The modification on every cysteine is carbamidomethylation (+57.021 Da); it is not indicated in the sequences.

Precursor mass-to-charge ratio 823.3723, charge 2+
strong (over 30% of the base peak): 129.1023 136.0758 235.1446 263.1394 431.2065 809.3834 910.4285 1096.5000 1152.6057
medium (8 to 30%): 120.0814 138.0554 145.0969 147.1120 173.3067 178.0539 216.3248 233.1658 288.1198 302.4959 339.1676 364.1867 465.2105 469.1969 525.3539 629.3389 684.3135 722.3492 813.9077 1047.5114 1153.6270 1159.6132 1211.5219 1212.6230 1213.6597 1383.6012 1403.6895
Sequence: YVTADGETSGSITCGK
Reliability: 0.99
Lower-ranked matches: -
Modifications: only the fixed ones | Formula: C67H108N18O28S | Matched intensity: 58% | Bond coverage: 9 of 15 | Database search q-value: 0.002 | Specificity: one end was not made by the enzyme | Order not fixed by the main ion series: Y1-V2, G6-E7, G10-I12, T13-G15
Peak labels:
235.1446 a(2)
136.0758 imm Y
263.1394 b(2)
1096.5000 y(11)
910.4285 y(9)
129.1023 y(1)-H2O
809.3834 y(8)
465.2105 y(4)
722.3492 y(7)
1383.6012 y(14)
1211.5219 y(12)
288.1198 TAD internal
147.1120 y(1)
364.1867 b(3)

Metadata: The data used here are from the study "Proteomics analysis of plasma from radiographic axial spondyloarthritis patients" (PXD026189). The sample under study is from Homo sapiens. Peptides were produced with trypsin as the protease. The data come from Q Exactive HF.